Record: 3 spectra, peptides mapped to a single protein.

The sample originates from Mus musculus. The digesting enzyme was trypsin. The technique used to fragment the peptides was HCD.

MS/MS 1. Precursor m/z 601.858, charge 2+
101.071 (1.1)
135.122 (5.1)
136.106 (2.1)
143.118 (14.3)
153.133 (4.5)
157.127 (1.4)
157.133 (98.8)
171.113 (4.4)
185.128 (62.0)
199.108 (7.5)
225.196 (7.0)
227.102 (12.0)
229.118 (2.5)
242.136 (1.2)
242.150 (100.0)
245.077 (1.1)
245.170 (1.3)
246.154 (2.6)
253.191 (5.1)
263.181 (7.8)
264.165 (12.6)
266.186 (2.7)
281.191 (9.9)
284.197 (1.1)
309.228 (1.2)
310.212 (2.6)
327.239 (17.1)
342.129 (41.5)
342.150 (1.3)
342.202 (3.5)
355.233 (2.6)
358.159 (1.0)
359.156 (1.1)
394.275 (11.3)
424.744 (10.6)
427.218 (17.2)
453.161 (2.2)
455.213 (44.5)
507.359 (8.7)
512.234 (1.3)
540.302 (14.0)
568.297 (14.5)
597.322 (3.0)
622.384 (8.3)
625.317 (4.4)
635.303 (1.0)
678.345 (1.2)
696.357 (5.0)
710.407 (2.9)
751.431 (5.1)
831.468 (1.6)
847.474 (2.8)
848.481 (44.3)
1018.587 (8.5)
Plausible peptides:
  AIGLPEDLIQK(+6.02) [confident]
Ion assignments:
101.071 (1.1) (immonium Q)
135.122 (5.1) (y1-H2O)
136.106 (2.1) (y1-NH3)
143.118 (14.3) (int(IG-CO))
153.133 (4.5) (y1)
157.127 (1.4) (?)
157.133 (98.8) (a2)
171.113 (4.4) (int(IG))
185.128 (62.0) (b2)
199.108 (7.5) (int(PE-CO))
225.196 (7.0) (?)
227.102 (12.0) (int(PE))
229.118 (2.5) (int(DL))
242.136 (1.2) (?)
242.150 (100.0) (b3)
245.077 (1.1) (int(ED))
245.170 (1.3) (?)
246.154 (2.6) (?)
253.191 (5.1) (?)
263.181 (7.8) (y2-H2O)
264.165 (12.6) (y2-NH3)
266.186 (2.7) (?)
281.191 (9.9) (y2)
284.197 (1.1) (int(IGL))
309.228 (1.2) (?)
310.212 (2.6) (?)
327.239 (17.1) (a4)
342.129 (41.5) (int(PED))
342.150 (1.3) (?)
342.202 (3.5) (int(DLI))
355.233 (2.6) (b4)
358.159 (1.0) (int(EDL))
359.156 (1.1) (?)
394.275 (11.3) (y3)
424.744 (10.6) (y7++)
427.218 (17.2) (?)
453.161 (2.2) (?)
455.213 (44.5) (int(LPED))
507.359 (8.7) (y4)
512.234 (1.3) (?)
540.302 (14.0) (?)
568.297 (14.5) (int(PEDLI))
597.322 (3.0) (?)
622.384 (8.3) (y5)
625.317 (4.4) (?)
635.303 (1.0) (?)
678.345 (1.2) (b7-H2O)
696.357 (5.0) (b7)
710.407 (2.9) (?)
751.431 (5.1) (y6)
831.468 (1.6) (?)
847.474 (2.8) (?)
848.481 (44.3) (y7)
1018.587 (8.5) (y9)

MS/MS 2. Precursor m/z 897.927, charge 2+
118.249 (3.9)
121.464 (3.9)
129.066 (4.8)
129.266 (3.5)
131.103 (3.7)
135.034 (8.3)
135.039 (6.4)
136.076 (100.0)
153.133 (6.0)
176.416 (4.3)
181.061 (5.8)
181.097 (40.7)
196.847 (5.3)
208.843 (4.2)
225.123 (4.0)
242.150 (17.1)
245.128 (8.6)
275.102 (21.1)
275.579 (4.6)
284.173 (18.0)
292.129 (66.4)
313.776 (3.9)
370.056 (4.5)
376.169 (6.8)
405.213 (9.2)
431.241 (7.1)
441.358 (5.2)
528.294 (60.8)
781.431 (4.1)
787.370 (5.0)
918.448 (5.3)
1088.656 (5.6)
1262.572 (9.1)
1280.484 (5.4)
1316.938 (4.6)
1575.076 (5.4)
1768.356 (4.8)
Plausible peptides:
  YQLQSQENFEPFMK(+6.02) [confident]
Ion assignments:
118.249 (3.9) (?)
121.464 (3.9) (?)
129.066 (4.8) (?)
129.266 (3.5) (?)
131.103 (3.7) (?)
135.034 (8.3) (?)
135.039 (6.4) (?)
136.076 (100.0) (immonium Y)
153.133 (6.0) (y1)
176.416 (4.3) (?)
181.061 (5.8) (?)
181.097 (40.7) (?)
196.847 (5.3) (?)
208.843 (4.2) (?)
225.123 (4.0) (?)
242.150 (17.1) (int(QL))
245.128 (8.6) (int(PF))
275.102 (21.1) (b2-NH3)
275.579 (4.6) (?)
284.173 (18.0) (y2)
292.129 (66.4) (b2)
313.776 (3.9) (?)
370.056 (4.5) (?)
376.169 (6.8) (int(PFM))
405.213 (9.2) (b3)
431.241 (7.1) (y3)
441.358 (5.2) (?)
528.294 (60.8) (y4)
781.431 (4.1) (?)
787.370 (5.0) (?)
918.448 (5.3) (y7)
1088.656 (5.6) (?)
1262.572 (9.1) (y10)
1280.484 (5.4) (?)
1316.938 (4.6) (?)
1575.076 (5.4) (?)
1768.356 (4.8) (?)

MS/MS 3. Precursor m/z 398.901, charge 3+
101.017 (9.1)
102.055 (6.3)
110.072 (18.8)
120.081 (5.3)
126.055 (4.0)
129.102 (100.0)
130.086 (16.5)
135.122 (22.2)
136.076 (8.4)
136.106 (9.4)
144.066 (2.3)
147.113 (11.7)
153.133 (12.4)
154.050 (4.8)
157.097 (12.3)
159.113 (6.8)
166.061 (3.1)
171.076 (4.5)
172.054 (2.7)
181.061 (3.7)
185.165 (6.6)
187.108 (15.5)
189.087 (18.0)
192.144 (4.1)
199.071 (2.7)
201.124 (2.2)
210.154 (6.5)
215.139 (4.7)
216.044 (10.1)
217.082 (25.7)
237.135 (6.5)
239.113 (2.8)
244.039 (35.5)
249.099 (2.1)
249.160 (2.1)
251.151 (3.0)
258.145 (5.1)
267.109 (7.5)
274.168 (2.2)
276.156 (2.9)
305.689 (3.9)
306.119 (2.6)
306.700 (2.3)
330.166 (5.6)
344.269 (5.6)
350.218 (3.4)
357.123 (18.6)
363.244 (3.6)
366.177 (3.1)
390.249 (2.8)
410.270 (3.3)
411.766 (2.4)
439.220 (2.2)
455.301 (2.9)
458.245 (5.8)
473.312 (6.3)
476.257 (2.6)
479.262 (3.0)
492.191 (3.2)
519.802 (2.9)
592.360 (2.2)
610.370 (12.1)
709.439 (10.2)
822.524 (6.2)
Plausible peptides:
  GVSEIVHEGK(+6.02)K(+6.02) [confident]
Ion assignments:
101.017 (9.1) (?)
102.055 (6.3) (immonium E)
110.072 (18.8) (immonium H)
120.081 (5.3) (?)
126.055 (4.0) (?)
129.102 (100.0) (a2)
130.086 (16.5) (?)
135.122 (22.2) (y1-H2O)
136.076 (8.4) (?)
136.106 (9.4) (y1-NH3)
144.066 (2.3) (?)
147.113 (11.7) (?)
153.133 (12.4) (y1)
154.050 (4.8) (?)
157.097 (12.3) (b2)
159.113 (6.8) (?)
166.061 (3.1) (?)
171.076 (4.5) (?)
172.054 (2.7) (?)
181.061 (3.7) (?)
185.165 (6.6) (?)
187.108 (15.5) (?)
189.087 (18.0) (?)
192.144 (4.1) (?)
199.071 (2.7) (?)
201.124 (2.2) (?)
210.154 (6.5) (?)
215.139 (4.7) (?)
216.044 (10.1) (?)
217.082 (25.7) (?)
237.135 (6.5) (?)
239.113 (2.8) (?)
244.039 (35.5) (?)
249.099 (2.1) (?)
249.160 (2.1) (?)
251.151 (3.0) (?)
258.145 (5.1) (?)
267.109 (7.5) (?)
274.168 (2.2) (?)
276.156 (2.9) (?)
305.689 (3.9) (y5++)
306.119 (2.6) (?)
306.700 (2.3) (?)
330.166 (5.6) (int(SEI))
344.269 (5.6) (y3)
350.218 (3.4) (int(IVH))
357.123 (18.6) (?)
363.244 (3.6) (?)
366.177 (3.1) (int(VHE))
390.249 (2.8) (?)
410.270 (3.3) (?)
411.766 (2.4) (y7++)
439.220 (2.2) (?)
455.301 (2.9) (y4-H2O)
458.245 (5.8) (int(HEGK(+6.02)))
473.312 (6.3) (y4)
476.257 (2.6) (?)
479.262 (3.0) (int(EIVH))
492.191 (3.2) (?)
519.802 (2.9) (y9++)
592.360 (2.2) (y5-H2O)
610.370 (12.1) (y5)
709.439 (10.2) (y6)
822.524 (6.2) (y7)

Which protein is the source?
Fatty acid-binding protein, liver (Fabp1, P12710).

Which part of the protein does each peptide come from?
YQLQSQENFEPFMK (7-20), AIGLPEDLIQK (21-31), GVSEIVHEGKK (37-47).

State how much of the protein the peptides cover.
That is 36 of 127 residues, so 28%.